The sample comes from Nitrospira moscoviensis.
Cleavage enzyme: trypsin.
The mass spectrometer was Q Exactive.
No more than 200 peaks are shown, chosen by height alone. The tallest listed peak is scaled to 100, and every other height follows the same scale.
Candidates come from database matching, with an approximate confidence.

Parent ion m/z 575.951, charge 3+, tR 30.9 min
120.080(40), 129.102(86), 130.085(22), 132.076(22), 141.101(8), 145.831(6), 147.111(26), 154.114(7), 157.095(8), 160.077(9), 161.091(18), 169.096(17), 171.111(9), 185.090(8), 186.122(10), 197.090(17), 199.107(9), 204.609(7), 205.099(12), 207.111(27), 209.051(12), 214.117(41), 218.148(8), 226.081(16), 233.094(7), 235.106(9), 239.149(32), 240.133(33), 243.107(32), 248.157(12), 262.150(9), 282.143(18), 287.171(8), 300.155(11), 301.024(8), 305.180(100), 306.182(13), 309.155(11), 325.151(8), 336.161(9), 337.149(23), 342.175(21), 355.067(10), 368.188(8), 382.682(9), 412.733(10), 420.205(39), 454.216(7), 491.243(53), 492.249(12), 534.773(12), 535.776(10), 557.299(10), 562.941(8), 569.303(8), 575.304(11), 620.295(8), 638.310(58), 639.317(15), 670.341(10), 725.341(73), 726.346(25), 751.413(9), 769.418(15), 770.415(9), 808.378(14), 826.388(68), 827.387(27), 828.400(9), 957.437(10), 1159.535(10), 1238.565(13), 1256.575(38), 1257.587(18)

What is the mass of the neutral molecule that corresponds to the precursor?
Neutral mass: 1724.831 Da; formula: (m/z − 1.00728) × 3.

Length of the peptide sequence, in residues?
The peptide has 16 residues.

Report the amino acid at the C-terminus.
Lysine (K).

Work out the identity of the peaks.
imm(F) 120.080
y1-H2O 129.102
y1-NH3 130.085
y1 147.111
PT-CO internal 171.111
a2 186.122
b2-NH3 197.090
PT internal 199.107
TM-CO internal 205.099
SF-CO internal 207.111
b2 214.117
TM internal 233.094
SF internal 235.106
NQ internal 243.107
y2 248.157
PTT-H2O internal 282.143
y3-H2O 287.171
PTT internal 300.155
y3 305.180
y3+i 306.182
b3-NH3 325.151
b3 342.175
y4 420.205
y5 491.243
y5+i 492.249
y6-H2O 620.295
y6 638.310
y6+i 639.317
y7 725.341
y7+i 726.346
b7 769.418
b7+i 770.415
y8-H2O 808.378
y8 826.388
y8+i 827.387
y9 957.437
y12-H2O 1238.565
y12 1256.575
y12+i 1257.587

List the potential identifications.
{"VNQKPTTMTSFADGTK": "99%"}

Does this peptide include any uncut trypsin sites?
It has none.

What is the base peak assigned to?
What appears at m/z 305.180 is y3, namely the last 3 residues (GTK), charge 1+.